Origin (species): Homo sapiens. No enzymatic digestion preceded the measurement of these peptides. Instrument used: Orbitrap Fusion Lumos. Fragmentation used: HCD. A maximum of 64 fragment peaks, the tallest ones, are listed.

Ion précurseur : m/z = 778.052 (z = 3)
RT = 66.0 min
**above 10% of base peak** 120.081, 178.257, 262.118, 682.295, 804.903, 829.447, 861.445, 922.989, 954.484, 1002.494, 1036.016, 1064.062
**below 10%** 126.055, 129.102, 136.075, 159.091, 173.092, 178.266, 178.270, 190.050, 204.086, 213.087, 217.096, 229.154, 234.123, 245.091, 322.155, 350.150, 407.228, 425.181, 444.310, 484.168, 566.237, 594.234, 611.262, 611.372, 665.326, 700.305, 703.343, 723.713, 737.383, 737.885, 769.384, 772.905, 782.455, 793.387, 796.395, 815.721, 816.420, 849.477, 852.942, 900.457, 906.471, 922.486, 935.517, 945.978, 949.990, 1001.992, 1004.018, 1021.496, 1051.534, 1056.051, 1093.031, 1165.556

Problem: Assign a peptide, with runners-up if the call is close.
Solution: {"FNYWIASSRSVDLQTRIM(+15.99)E": "firm"}

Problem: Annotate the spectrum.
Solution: 861.45 [y15++]; 804.90 [y14++]; 954.48 [y16++]; 262.12 [b2]; 1036.02 [y17++]; 120.08 [imm(F)]; 922.99 [y16-CH4SO++ 13C]; 829.45 [y15-CH4SO++]; 425.18 [b3]; 922.49 [y16-CH4SO++]; 772.91 [y14-CH4SO++]; 1004.02 [y17-CH4SO++]; 136.08 [imm(Y)]; 769.38 [y13++]; 906.47 [y7]; 350.15 [int YW]; 245.09 [b2-NH3]; 611.26 [b4]; 159.09 [imm(W)]; 322.16 [int YW-CO]; 665.33 [y5]; 945.98 [y16-NH3++]; 796.40 [y14-NH3++]; 793.39 [y6]; 234.12 [a2]; 594.23 [b4-NH3]; 1021.50 [y8]; 737.38 [y13-CH4SO++]

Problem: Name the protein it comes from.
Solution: Golgi membrane protein 1 (GOLM1, Q8NBJ4), residues 30 to 48.

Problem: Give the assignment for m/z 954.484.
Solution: m/z 954.484 corresponds to y16++, i.e. the last 16 residues (WIASSRSVDLQTRIME), charge 2+.

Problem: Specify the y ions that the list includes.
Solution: y5, y6, y7, y8, y13, y14, y15, y16 and y17.